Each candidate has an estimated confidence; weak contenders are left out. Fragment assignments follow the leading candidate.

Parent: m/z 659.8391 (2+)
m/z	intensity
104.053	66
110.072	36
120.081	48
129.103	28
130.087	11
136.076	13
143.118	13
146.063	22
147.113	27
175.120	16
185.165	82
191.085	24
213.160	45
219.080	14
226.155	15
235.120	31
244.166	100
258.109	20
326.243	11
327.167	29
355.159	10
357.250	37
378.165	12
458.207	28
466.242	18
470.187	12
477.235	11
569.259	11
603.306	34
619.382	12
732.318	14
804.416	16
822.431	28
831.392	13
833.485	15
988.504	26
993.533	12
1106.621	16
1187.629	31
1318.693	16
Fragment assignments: 147.113 = y1 +K | 244.166 = y2 +P | 357.250 = y3 +L | 619.382 = y5 +YV | 833.485 = y7 +DV | 1187.629 = y11 | 219.080 = b2 +MS | 129.103 = y1-H2O | 130.087 = y1-NH3 | 226.155 = y2-H2O | 191.085 = a2 | 355.159 = internal SN[Ammonia-loss]GL | 378.165 = internal DVY | 477.235 = internal DVYV | 104.053 = immonium M | 136.076 = immonium Y
Best candidate: MSN[Ammonia-loss]GLDVYVLPK
Probability: 0.70

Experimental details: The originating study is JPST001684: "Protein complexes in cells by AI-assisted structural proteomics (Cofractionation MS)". Species of origin: Bacillus subtilis subsp. subtilis str. 168. Recorded for this sample: strain: 168. The peptides come from proteins digested with trypsin. The instrument was Q Exactive.